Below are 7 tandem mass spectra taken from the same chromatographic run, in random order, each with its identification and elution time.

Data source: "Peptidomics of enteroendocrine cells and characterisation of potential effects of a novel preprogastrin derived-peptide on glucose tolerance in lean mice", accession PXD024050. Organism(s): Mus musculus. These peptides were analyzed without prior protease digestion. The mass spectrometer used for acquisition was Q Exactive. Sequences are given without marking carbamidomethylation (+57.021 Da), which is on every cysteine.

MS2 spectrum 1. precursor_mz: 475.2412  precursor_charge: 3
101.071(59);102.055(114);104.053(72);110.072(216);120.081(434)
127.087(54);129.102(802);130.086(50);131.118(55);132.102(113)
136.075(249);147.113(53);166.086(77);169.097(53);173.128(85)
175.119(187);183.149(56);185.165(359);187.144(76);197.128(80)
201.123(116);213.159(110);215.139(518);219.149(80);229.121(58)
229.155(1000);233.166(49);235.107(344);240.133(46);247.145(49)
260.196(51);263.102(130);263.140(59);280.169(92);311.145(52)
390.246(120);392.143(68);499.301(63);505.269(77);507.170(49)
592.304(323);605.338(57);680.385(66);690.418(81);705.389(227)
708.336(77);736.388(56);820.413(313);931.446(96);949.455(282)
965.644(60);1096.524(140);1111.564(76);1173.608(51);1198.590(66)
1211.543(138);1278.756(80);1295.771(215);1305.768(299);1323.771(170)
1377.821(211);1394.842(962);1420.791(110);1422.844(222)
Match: VLDFEDISDSKR, 0.99
Fragment matches:
- 120.08: Imm-F
- 185.17: a2
- 592.30: y5
- 820.41: y7
- 949.46: y8
- 705.39: y6
- 175.12: y1
- 1096.52: y9
- 1211.54: y10
- 390.25: y3
- 102.06: Imm-E
- 213.16: b2
- 931.45: y8-H2O
- 505.27: y4
- 392.14: internal DFE
- 507.17: internal DFED
Recorded at 64.1 min

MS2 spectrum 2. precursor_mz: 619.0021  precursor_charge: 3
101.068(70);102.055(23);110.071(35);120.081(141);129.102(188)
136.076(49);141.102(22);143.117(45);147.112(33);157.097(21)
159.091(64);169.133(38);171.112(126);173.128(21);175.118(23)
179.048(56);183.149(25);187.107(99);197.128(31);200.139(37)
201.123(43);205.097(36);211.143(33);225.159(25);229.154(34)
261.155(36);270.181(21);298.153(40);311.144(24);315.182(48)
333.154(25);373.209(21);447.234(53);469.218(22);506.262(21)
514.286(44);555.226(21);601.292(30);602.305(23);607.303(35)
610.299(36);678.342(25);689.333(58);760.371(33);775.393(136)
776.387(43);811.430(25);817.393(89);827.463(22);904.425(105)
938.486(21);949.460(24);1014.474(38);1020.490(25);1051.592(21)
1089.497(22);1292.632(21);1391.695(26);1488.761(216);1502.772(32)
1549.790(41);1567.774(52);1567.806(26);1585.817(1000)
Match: VAVPPVGSKASSPATSSQGK, 0.99
Fragment matches:
- 1585.82: y17
- 1488.76: y16
- 129.10: y1-H2O
- 775.39: y8
- 171.11: b2
- 187.11: y2-NH3
- 143.12: a2
- 169.13: internal VP-CO
- 200.14: internal KA
- 607.30: y6
- 147.11: y1
- 197.13: internal VP
- 1567.81: y17-H2O
- 1391.70: y15
- 678.34: y7
- 1020.49: y11
- 949.46: y10
- 270.18: b3
- 1292.63: y14
- 506.26: y5
- 157.10: internal VG
Recorded at 52.6 min

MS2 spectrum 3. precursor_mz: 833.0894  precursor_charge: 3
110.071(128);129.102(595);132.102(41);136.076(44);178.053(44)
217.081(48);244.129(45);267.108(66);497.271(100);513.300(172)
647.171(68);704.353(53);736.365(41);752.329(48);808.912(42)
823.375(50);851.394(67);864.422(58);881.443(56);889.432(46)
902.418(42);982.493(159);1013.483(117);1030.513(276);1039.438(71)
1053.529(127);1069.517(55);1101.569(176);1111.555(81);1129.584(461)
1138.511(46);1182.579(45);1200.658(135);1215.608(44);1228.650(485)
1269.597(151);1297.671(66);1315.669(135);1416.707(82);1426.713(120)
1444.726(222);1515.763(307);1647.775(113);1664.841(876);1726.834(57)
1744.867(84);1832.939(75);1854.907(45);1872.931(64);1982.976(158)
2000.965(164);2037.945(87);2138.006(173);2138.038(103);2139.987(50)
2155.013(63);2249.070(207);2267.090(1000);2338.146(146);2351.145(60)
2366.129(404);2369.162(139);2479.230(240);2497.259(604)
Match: KTIETRDGEVVSEATQQQHEVL, 0.99
Fragment matches:
- 2267.09: b20
- 2497.26: prec
- 1228.65: b11
- 1129.58: b10
- 2366.13: b21
- 1515.76: b14
- 1030.51: b9
- 1444.73: b13
- 2249.07: b20-H2O
- 2138.01: y19-NH3
- 2000.97: b18
- 982.49: y8
- 1982.98: b18-H2O
- 1269.60: y11
- 2338.15: a21
- 2369.16: y21
- 1200.66: a11
- 1315.67: b12
- 110.07: Imm-H
- 1053.53: y9
- 1426.71: b13-H2O
- 1013.48: y18^2+
- 2138.04: b19
- 497.27: y4
- 1744.87: b16
- 1111.56: b10-H2O
- 1297.67: b12-H2O
- 267.11: internal HE
- 1872.93: b17
- 2155.01: y19
- 2351.15: y21-H2O
- 864.42: y7-NH3
- 1726.83: b16-H2O
- 881.44: y7
- 1069.52: b19^2+
- 217.08: internal SE
- 1854.91: b17-H2O
- 1182.58: y10
- 808.91: b15^2+
- 132.10: y1
- 736.37: y6-NH3
Recorded at 62.4 min

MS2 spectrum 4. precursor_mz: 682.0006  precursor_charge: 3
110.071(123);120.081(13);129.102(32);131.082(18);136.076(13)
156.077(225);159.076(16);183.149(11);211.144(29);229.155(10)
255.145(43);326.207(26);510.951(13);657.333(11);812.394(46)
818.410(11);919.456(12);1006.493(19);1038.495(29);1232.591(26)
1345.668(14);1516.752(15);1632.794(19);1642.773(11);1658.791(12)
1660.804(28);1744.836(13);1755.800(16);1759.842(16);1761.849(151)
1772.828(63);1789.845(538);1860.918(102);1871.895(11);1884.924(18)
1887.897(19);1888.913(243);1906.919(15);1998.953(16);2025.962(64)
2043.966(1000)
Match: SALNFRETSPEQRGSEVH, 0.99
Fragment matches:
- 1789.85: b16
- 1888.91: b17
- 156.08: y1
- 1761.85: a16
- 110.07: Imm-H
- 1860.92: a17
- 1772.83: y15
- 812.39: y7
- 255.15: y2
- 1038.50: y9
- 1660.80: b15
- 1232.59: b11
- 1006.49: b9
- 131.08: a2
- 1755.80: y15-NH3
- 159.08: b2
- 1516.75: b13
- 120.08: Imm-F
- 919.46: b8
- 1658.79: y14
- 818.41: b7
- 1871.90: b17-NH3
Recorded at 60.2 min

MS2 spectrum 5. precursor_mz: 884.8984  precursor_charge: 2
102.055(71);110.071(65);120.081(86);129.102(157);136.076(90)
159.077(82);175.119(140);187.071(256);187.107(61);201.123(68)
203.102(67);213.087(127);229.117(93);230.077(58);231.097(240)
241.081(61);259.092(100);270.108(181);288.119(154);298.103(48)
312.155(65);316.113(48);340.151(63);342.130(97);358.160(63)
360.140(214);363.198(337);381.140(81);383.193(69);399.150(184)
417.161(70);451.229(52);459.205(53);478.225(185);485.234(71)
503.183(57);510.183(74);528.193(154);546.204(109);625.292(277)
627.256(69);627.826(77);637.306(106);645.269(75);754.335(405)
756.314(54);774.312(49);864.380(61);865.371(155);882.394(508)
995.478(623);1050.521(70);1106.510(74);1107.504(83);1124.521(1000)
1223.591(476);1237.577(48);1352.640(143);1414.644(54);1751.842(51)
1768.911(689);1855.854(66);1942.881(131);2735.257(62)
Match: GETEEVELQEFDSTR, 0.99
Fragment matches:
- 1124.52: y9
- 995.48: y8
- 882.39: y7
- 1223.59: y10
- 754.34: y6
- 363.20: y3
- 625.29: y5
- 187.07: b2
- 231.10: internal ET
- 360.14: internal ETE
- 478.23: y4
- 399.15: b4-H2O
- 270.11: b3-H2O
- 865.37: y7-NH3
- 288.12: b3
- 528.19: b5-H2O
- 1352.64: y11
- 175.12: y1
- 213.09: internal ET-H2O
- 546.20: b5
- 259.09: internal EE
- 342.13: internal ETE-H2O
- 229.12: internal EV
- 120.08: Imm-F
- 1107.50: y9-NH3
- 159.08: a2
- 645.27: b6
- 1106.51: y9-H2O
- 102.06: Imm-E
- 417.16: b4
- 627.26: b6-H2O
- 201.12: internal EV-CO
- 203.10: internal ET-CO
- 358.16: internal EEV
- 340.15: internal EEV-H2O
- 864.38: y7-H2O
- 241.08: internal EE-H2O
- 459.21: internal TEEV
- 774.31: b7
Recorded at 60.6 min

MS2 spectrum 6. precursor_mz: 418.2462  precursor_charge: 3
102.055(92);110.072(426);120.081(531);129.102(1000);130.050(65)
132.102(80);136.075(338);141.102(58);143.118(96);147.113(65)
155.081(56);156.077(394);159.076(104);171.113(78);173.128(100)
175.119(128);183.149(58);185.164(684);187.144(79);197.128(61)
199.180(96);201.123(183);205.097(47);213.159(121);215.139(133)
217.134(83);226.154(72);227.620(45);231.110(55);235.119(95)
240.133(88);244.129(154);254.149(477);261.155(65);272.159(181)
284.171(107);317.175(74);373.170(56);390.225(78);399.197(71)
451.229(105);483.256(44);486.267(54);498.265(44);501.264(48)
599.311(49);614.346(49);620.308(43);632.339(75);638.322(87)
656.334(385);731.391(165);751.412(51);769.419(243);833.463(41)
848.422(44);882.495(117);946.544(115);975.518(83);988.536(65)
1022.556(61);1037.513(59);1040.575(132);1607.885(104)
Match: VIGTLLGTVDKH, 0.99
Fragment matches:
- 185.16: a2
- 254.15: internal IGT-H2O
- 110.07: Imm-H
- 156.08: y1
- 656.33: y6
- 769.42: y7
- 272.16: internal IGT
- 1040.58: y10
- 213.16: b2
- 882.50: y8
- 284.17: y2
- 638.32: y6-H2O
- 399.20: y3
- 1022.56: y10-H2O
- 373.17: internal GTVD
- 751.41: y7-H2O
- 599.31: y5
- 498.27: y4
Recorded at 64.7 min

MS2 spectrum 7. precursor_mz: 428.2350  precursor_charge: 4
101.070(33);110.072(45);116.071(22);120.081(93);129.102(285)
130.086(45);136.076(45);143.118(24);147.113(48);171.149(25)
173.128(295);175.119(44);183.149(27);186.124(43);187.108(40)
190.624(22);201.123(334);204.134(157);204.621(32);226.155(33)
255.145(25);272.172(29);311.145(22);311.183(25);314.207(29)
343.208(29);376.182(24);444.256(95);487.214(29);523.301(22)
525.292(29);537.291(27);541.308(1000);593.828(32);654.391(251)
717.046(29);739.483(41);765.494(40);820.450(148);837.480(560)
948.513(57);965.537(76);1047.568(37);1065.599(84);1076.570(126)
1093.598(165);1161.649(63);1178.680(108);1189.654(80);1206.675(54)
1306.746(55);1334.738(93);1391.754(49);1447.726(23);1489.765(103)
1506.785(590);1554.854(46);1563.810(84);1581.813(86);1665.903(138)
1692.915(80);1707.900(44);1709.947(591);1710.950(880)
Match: RVGRRPDQQLQGDGK, 0.99
Fragment matches:
- 1506.79: b13
- 837.48: b7
- 129.10: y1-H2O
- 1093.60: b9
- 204.13: y2
- 820.45: b7-NH3
- 1076.57: b9-NH3
- 1178.68: a10
- 1489.77: b13-NH3
- 120.08: b2-NH3^2+
- 1334.74: b11
- 1563.81: b14
- 1065.60: a9
- 1189.65: b10-NH3
- 965.54: b8
- 948.51: b8-NH3
- 1306.75: a11
- 1206.68: b10
- 1391.75: b12
- 147.11: y1
- 130.09: y1-NH3
- 186.12: y2-H2O
- 187.11: y2-NH3
- 101.07: Imm-Q
- 487.21: y5-NH3
- 376.18: y4
Recorded at 57.9 min